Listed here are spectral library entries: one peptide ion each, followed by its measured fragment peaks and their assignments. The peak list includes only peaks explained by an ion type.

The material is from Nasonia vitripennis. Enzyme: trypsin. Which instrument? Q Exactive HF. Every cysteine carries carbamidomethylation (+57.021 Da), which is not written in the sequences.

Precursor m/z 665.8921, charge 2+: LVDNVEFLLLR
102.055 [4] <E immonium>
120.081 [20] <F immonium>
175.119 [19] <y1+>
185.165 [100] <a2+>
201.123 [10] <internal-VE-CO>
202.082 [3] <internal-DN-CO>
213.159 [34] <b2+>
229.117 [4] <internal-VE>
230.077 [11] <internal-DN>
249.122 [2] <internal-EF-CO>
277.118 [2] <internal-EF>
288.202 [11] <y2+>
328.186 [10] <b3+>
329.146 [14] <internal-VDN>
343.160 [4] <internal-NVE>
390.199 [2] <internal-EFL>
401.286 [12] <y3+>
425.203 [6] <b4-NH3+>
442.229 [9] <b4+>
513.300 [3] <a5+>
514.372 [13] <y4+>
524.268 [5] <b5-NH3+>
541.296 [5] <b5+>
661.440 [32] <y5+>
772.468 [4] <y6-H2O+>
790.482 [78] <y6+>
889.550 [19] <y7+>
1003.594 [25] <y8+>
1100.600 [2] <y9-H2O+>
1101.593 [10] <y9-NH3+>
1118.620 [95] <y9+>
1217.690 [7] <y10+>
Posterior probability: 0.99

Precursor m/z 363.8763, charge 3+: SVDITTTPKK
84.081 [61] <K-NH3 immonium>
86.097 [71] <L/I immonium>
88.040 [5] <D immonium>
101.107 [3] <K immonium>
129.102 [100] <y1-H2O+>
130.086 [11] <y1-NH3+>
147.113 [12] <y1+>
159.113 [91] <a2+>
187.107 [14] <b2+>
372.260 [20] <y3+>
443.256 [3] <y8-H2O++>
473.310 [7] <y4+>
574.353 [6] <y5+>
675.403 [34] <y6+>
Posterior probability: 0.99

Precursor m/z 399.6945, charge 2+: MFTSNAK
60.045 [4] <S immonium>
74.061 [12] <T immonium>
84.081 [21] <K-NH3 immonium>
87.056 [6] <N immonium>
104.053 [100] <M immonium>
120.081 [27] <F immonium>
129.102 [37] <y1-H2O+>
130.086 [7] <y1-NH3+>
147.113 [15] <y1+>
200.139 [2] <y2-H2O+>
202.082 [2] <internal-SN>
218.150 [8] <y2+>
221.129 [2] <internal-FT-CO>
249.124 [2] <internal-FT>
251.121 [68] <a2+>
279.116 [7] <b2+>
303.128 [4] <internal-TSN>
315.166 [2] <y3-NH3+>
332.192 [8] <y3+>
374.165 [6] <internal-TSNA>
402.196 [2] <y4-NH3+>
419.223 [12] <y4+>
502.260 [2] <y5-H2O+>
520.272 [52] <y5+>
649.328 [5] <y6-H2O+>
667.341 [16] <y6+>
Posterior probability: 0.99

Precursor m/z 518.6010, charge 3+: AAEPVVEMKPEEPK
115.087 [76] <a2+>
129.102 [61] <y1-H2O+>
143.081 [100] <b2+>
147.113 [5] <y1+>
169.133 [46] <internal-PV-CO>
173.092 [6] <internal-AE-CO>
197.128 [41] <internal-PV>
201.087 [10] <internal-AE>
209.092 [9] <internal-EP-H2O>
226.154 [11] <y2-H2O+>
227.103 [6] <internal-EP>
229.118 [8] <internal-VE>
244.165 [68] <y2+>
260.142 [7] <internal-MK>
272.123 [11] <b3+>
296.196 [10] <internal-PVV>
326.171 [3] <internal-EPV>
355.197 [8] <y3-H2O+>
356.143 [8] <internal-PEE>
373.205 [5] <y3+>
425.238 [16] <internal-EPVV>
429.720 [6] <y7++>
484.239 [6] <y4-H2O+>
485.239 [8] <y8-H2O++>
494.245 [7] <y8++>
543.777 [31] <y9++>
556.278 [3] <internal-PVVEM>
593.312 [10] <y10++>
599.302 [57] <y5+>
641.837 [50] <y11++>
684.372 [6] <internal-PVVEMK>
697.354 [24] <y12-H2O++>
727.406 [16] <y6+>
741.880 [3] <y13++>
858.440 [25] <y7+>
969.471 [5] <y8-H2O+>
987.477 [34] <y8+>
1086.550 [38] <y9+>
1185.616 [6] <y10+>
Posterior probability: 0.99

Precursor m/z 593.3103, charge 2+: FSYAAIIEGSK
84.045 [11] <E-H2O immonium>
84.081 [19] <K-NH3 immonium>
86.097 [68] <L/I immonium>
102.055 [11] <E immonium>
120.081 [100] <F immonium>
129.102 [38] <y1-H2O+>
130.086 [9] <y1-NH3+>
136.076 [63] <Y immonium>
147.113 [15] <y1+>
207.112 [31] <a2+>
235.107 [22] <b2+>
258.145 [5] <y5-H2O++>
291.165 [9] <y3+>
380.159 [13] <b3-H2O+>
420.207 [12] <y4+>
533.292 [15] <y5+>
646.375 [14] <y6+>
717.413 [25] <y7+>
788.452 [21] <y8+>
951.514 [15] <y9+>
Posterior probability: 0.99